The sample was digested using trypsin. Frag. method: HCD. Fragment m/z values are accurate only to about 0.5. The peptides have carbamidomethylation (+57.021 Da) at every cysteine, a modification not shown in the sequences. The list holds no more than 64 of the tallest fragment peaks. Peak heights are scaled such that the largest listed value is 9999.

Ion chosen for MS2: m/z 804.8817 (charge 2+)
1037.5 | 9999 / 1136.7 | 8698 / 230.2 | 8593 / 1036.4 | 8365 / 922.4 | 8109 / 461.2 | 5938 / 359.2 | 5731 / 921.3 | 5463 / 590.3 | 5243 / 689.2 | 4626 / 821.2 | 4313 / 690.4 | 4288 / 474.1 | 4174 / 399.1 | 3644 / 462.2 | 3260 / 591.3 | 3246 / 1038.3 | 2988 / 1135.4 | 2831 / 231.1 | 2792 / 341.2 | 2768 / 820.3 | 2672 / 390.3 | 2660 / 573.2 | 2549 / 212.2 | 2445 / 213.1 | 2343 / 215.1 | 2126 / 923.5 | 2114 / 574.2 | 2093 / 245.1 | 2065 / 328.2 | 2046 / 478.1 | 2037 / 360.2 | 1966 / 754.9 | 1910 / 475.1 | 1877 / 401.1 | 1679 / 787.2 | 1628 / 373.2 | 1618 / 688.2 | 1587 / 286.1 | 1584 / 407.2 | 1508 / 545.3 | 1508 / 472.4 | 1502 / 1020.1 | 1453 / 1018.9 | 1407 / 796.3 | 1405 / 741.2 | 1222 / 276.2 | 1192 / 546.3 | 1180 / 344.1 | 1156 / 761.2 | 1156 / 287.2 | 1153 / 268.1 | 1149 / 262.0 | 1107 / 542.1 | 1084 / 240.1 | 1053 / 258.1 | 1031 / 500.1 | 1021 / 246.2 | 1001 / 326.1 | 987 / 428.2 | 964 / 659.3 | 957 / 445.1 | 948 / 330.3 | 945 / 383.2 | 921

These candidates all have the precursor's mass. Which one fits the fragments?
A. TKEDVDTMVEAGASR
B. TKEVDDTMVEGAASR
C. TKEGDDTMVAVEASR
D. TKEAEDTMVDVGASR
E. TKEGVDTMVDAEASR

Option A, TKEDVDTMVEAGASR.

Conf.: near certain
What each peak is:
| m/z | ion |
|---|---|
| 230.2 | b2 |
| 1036.4 | y10 |
| 461.2 | y5 |
| 359.2 | b3 |
| 921.3 | y9 |
| 590.3 | y6 |
| 689.2 | y7 |
| 474.1 | b4 |
| 1135.4 | y11 |
| 341.2 | b3-H2O |
| 820.3 | y8 |
| 390.3 | y4 |
| 573.2 | b5 |
| 245.1 | y2-NH3 |
| 360.2 | b3 13C |
| 688.2 | b6 |
| 262.0 | y2 |